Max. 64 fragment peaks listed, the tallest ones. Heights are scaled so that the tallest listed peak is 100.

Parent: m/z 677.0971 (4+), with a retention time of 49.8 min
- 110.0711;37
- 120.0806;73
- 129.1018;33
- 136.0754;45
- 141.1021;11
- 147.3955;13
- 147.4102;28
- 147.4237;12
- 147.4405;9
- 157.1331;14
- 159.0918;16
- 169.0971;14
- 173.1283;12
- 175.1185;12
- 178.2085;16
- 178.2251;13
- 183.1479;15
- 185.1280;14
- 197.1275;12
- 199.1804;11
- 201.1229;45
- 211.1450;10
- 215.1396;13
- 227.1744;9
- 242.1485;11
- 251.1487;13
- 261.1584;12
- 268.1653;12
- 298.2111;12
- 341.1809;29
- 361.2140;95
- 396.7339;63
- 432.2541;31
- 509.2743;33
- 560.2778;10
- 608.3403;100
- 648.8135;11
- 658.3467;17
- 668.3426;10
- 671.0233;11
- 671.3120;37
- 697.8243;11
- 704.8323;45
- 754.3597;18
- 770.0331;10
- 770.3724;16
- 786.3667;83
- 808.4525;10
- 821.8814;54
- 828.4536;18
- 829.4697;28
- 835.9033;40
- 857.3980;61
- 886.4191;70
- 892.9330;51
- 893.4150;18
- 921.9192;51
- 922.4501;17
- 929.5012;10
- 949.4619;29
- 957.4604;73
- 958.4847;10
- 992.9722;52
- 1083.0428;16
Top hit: PATAPAVLAAATYLQMEHVVQAC(+57.02)HR
Probability correct: 0.99
Molecular formula: C118H189N35O34S2
Precursor mass error: +0.6 ppm
Explained intensity: 35%
Bond coverage: 13 of 24
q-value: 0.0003
Precursor neutral mass: 2704.359 Da
Fragment matches:
110.0711 → imm(H)
136.0754 → imm(Y)
141.1021 → a2
169.0971 → b2
175.1185 → y1
242.1485 → a3
268.1653 → internal PAV
341.1809 → b4
509.2743 → b6
608.3403 → b7
671.3120 → y5
697.8243 → y11 2+
754.3597 → y12 2+
770.3724 → y6
835.9033 → y13 2+
886.4191 → y14 2+
957.4604 → y16 2+
992.9722 → y17 2+

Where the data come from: Sample details: run type: standard; material: synthetic tryptic peptide pool. Mass spectrometer: Orbitrap Fusion ETD. Fragmentation method: HCD. Material: synthetic peptides.